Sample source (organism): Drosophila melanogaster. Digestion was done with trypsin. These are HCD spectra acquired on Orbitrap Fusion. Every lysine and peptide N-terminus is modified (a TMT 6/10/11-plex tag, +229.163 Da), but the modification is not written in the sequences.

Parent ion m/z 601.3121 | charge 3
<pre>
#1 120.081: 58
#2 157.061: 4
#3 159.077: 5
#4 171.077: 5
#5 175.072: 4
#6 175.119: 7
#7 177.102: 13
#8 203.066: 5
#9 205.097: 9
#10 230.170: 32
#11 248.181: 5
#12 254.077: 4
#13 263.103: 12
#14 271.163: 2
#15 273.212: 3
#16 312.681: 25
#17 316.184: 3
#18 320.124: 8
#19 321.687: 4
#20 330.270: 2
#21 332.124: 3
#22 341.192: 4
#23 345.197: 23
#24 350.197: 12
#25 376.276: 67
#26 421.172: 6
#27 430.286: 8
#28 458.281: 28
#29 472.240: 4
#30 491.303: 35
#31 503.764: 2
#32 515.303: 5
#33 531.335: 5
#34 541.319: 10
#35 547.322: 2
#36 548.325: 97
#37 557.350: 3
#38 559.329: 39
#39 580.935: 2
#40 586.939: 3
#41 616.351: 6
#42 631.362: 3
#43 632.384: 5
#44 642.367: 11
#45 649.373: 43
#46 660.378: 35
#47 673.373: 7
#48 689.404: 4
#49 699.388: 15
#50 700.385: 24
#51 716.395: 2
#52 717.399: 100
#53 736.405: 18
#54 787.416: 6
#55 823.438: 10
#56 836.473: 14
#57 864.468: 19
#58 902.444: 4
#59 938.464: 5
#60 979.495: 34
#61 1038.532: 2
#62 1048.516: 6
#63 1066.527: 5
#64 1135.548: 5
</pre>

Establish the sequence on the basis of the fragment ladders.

The precursor at m/z 601.3121 with charge 3+ has a neutral mass of 1800.914 Da.

y series, read from the C-terminus, beginning at water plus a proton (19.018):
y1 376.276: +357.258 = K(+229.16)
y2 491.303: +115.027 = D
y3 548.325: +57.022 = G
y4 649.373: +101.048 = T
y5 736.405: +87.032 = S
y6 823.438: +87.033 = S
y7 938.464: +115.026 = D
Taking the last y ion from MH+ leaves 863.46 = an unassigned stretch

b ions read from the N-terminal end; the starting point is a proton (1.007):
b1 345.197: +344.190 = D with the terminal +229.16
b2 458.281: +113.084 = L/I
b3 559.329: +101.048 = T
b4 660.378: +101.049 = T
b5 717.399: +57.021 = G
b6 864.468: +147.069 = F
b7 979.495: +115.027 = D
b8 1066.527: +87.032 = S

It matches DLTTGFDSSTGDK, which is 1800.915 Da by calculation. The steps do not tell L from I, so the letters chosen there are not shown by the ladders.

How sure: 0.99
Identified fragments: imm F 120.08, internal-SS-H2O 157.06, internal-TG 159.08, internal-SS 175.07, internal-GF-CO 177.10, internal-DS 203.07, internal-GF 205.10, tag ion 230.17, internal-FD 263.10, y4-H2O^2+ 316.18, internal-GFD 320.12, b1 345.20, y1 376.28, internal-TGFD 421.17, a2 430.29, b2 458.28, y2 491.30, a3 531.34, b3-H2O 541.32, y3 548.33, b3 559.33, y4-H2O 631.36, a4 632.38, b4-H2O 642.37, y4 649.37, b4 660.38, a5 689.40, b5-H2O 699.39, b5 717.40, y5 736.41, y6 823.44, a6 836.47, b6 864.47, y7 938.46, b7 979.50, a8 1038.53, b8-H2O 1048.52, b8 1066.53, b9-H2O 1135.55